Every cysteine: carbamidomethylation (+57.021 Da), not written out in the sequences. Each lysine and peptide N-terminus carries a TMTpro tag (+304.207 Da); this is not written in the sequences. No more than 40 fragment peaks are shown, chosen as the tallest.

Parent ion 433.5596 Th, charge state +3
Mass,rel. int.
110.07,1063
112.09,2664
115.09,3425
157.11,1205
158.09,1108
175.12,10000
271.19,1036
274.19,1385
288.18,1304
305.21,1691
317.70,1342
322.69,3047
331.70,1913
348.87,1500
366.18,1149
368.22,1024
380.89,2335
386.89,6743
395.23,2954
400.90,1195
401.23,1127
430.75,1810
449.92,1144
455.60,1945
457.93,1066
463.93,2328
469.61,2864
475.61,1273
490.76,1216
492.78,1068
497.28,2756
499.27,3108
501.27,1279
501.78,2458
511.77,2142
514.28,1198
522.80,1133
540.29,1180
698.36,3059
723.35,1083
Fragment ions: 112.09 R-NH3 immonium, 157.11 y1-H2O, 158.09 y1-NH3, 175.12 y1, 288.18 b3++, 305.21 intact tag, 322.69 b4-H3PO4++, 400.90 parent-H3PO4+++, 540.29 y4-NH3
Peptide: RGGS(+79.97)PERR
How sure: high
Modified residues: phosphorylation on S4
Formula: C43[13C]7H89N18[15N]2O18P
Precursor mass error: -0.6 ppm
Matched intensity: 28%
Bond coverage: 2 of 7
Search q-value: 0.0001
From protein: Membrane-associated guanylate kinase, WW and PDZ domain-containing protein 1 (MAGI1, Q96QZ7)
Residues: 1417-1424
Measured neutral mass: 1297.657 Da
Stretches of unproven order: R1-G3, S4-R7

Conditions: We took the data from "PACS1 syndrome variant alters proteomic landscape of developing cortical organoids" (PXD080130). Sampled organism(s): Homo sapiens. Recorded for this sample: material: cortical organoids. The proteins were cleaved with trypsin. Instrument: Orbitrap Fusion Lumos (fragmentation by HCD).